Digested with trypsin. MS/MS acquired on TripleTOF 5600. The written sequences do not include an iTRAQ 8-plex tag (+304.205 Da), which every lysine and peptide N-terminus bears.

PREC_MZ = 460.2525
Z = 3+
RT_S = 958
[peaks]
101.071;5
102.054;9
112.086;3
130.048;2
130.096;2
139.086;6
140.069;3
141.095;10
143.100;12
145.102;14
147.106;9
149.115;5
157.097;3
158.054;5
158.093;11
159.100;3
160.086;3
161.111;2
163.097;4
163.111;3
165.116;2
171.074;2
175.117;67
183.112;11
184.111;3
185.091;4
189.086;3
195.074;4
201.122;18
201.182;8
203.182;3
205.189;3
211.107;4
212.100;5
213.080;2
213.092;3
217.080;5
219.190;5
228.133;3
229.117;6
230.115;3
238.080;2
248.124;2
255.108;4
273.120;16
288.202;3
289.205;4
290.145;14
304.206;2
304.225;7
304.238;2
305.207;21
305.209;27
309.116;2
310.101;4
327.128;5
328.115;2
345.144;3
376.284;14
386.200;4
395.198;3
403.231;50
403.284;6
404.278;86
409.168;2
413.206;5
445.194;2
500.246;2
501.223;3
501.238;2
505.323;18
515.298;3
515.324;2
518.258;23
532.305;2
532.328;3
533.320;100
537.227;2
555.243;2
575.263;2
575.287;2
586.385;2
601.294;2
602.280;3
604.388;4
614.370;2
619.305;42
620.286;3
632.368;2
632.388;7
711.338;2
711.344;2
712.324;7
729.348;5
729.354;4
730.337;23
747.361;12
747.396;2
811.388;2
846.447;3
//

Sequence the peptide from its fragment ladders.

For the precursor at m/z 460.2525 in charge state 3+, the neutral mass is 1377.736 Da.

Here is the y series, read from the C-terminus and starting from water plus a proton (19.018):
y1 175.117: +156.099 = R
y2 290.145: +115.028 = D
y3 403.231: +113.086 = L/I
y4 518.258: +115.027 = D
y5 619.305: +101.047 = T
y6 747.361: +128.056 = Q
y7 846.447: +99.086 = V
Last y ion to whole peptide (MH+): 532.30 = a gap, perhaps M + P, or N + N, after taking off the terminal +304.21

We read the b series from the N-terminus, starting from a proton (1.007):
b1 404.278: +403.271 = V with the terminal +304.21
b2 533.320: +129.042 = E
b3 632.388: +99.068 = V

The match is VEVQTDIDR (calculated mass 1377.741 Da). The mass differences alone cannot distinguish L from I.

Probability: 0.99
What each peak is: 101.071 [Q immonium] | 102.054 [E immonium] | 112.086 [R-NH3 immonium] | 158.093 [y1-NH3] | 175.117 [y1] | 189.086 [int TD-CO] | 201.122 [int EV-CO] | 211.107 [int EV-H2O] | 217.080 [int TD] | 228.133 [int VQ] | 229.117 [int EV] | 273.120 [y2-NH3] | 290.145 [y2] | 305.209 [whole tag] | 376.284 [a1] | 386.200 [y3-NH3] | 403.231 [y3] | 404.278 [b1] | 445.194 [int TDID] | 500.246 [y4-H2O] | 501.223 [y4-NH3] | 505.323 [a2] | 518.258 [y4] | 533.320 [b2] | 601.294 [y5-H2O] | 602.280 [y5-NH3] | 604.388 [a3] | 614.370 [b3-H2O] | 619.305 [y5] | 632.388 [b3] | 729.354 [y6-H2O] | 730.337 [y6-NH3] | 747.361 [y6] | 846.447 [y7]